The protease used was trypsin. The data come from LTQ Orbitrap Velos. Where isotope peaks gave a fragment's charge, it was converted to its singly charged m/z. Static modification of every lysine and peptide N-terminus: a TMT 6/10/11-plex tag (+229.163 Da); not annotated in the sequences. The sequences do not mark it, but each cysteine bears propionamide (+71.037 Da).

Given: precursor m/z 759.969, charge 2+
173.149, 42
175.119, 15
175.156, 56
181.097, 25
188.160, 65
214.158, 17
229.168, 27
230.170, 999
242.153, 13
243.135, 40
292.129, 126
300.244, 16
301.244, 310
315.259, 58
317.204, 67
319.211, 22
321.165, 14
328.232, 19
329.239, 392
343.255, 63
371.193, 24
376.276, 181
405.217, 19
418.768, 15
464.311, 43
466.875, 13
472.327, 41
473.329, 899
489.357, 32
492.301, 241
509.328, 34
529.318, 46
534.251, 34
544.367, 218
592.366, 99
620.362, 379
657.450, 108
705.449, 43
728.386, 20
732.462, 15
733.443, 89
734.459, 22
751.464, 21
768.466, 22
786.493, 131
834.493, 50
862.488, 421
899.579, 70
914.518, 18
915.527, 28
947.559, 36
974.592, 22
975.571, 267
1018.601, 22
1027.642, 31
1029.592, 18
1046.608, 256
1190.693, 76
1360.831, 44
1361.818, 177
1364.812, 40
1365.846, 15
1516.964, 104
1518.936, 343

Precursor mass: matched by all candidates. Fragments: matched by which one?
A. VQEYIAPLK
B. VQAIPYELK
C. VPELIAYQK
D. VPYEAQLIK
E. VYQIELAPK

Candidate E. The matched b and y ions number 6 for A, 4 for B, 3 for C, 4 for D and 15 for E.

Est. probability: 99%
Ions assigned:
230.17 tag ion
243.14 int IE
292.13 int YQ
301.24 a1+
329.24 b1+
371.19 int QIE
376.28 y1+
405.22 int YQI
464.31 a2+
473.33 y2+
492.30 b2+
544.37 y3+
592.37 a3+
620.36 b3+
657.45 y4+
705.45 a4+
733.44 b4+
786.49 y5+
834.49 a5+
862.49 b5+
899.58 y6+
975.57 b6+
1027.64 y7+
1029.59 b7-NH3+
1046.61 b7+
1190.69 y8+
1518.94 precursor+